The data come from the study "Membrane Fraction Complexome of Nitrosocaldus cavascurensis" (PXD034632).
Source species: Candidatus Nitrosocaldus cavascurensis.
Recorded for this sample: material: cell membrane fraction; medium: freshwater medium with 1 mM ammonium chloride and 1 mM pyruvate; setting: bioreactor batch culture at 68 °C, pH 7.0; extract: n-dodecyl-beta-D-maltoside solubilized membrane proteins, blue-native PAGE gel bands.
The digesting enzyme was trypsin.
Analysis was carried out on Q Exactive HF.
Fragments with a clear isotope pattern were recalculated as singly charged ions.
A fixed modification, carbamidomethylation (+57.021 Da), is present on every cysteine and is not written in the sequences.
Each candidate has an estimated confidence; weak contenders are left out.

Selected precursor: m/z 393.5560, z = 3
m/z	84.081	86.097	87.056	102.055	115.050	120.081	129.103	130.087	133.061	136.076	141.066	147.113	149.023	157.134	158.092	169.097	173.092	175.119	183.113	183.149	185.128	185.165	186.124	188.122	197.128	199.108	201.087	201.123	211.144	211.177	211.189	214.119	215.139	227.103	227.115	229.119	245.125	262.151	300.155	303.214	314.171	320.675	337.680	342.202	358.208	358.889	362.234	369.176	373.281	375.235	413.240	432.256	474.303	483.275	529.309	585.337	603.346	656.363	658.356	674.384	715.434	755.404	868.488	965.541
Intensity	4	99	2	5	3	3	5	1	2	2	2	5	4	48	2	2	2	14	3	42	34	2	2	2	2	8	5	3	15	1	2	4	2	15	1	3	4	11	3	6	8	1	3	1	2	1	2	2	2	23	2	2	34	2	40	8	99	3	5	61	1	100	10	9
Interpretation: GGVPLPEPEKR
Certainty: 99%
Modified residues: none
Elemental formula: C52H87N15O16
Precursor error: +0.5 ppm
Explained intensity: 39%
Bonds covered: 9 of 10
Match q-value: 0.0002
From protein: Quinoprotein glucose dehydrogenase (NCAV_0169, A0A2K5AP33)
Observed mass: 1177.646 Da
Marked peaks: {"imm K-NH3": 84.081, "imm L/I": 86.097, "a(2)": 87.056, "imm E": 102.055, "b(2)": 115.050, "y(1)-NH3": 158.092, "y(1)": 175.119, "a(3)": 186.124, "b(3)": 214.119, "y(2)": 303.214, "y(5)-H2O++": 320.675, "y(3)": 432.256, "y(8)++": 483.275, "y(4)": 529.309, "y(5)": 658.356, "y(6)": 755.404, "y(7)": 868.488, "y(8)": 965.541}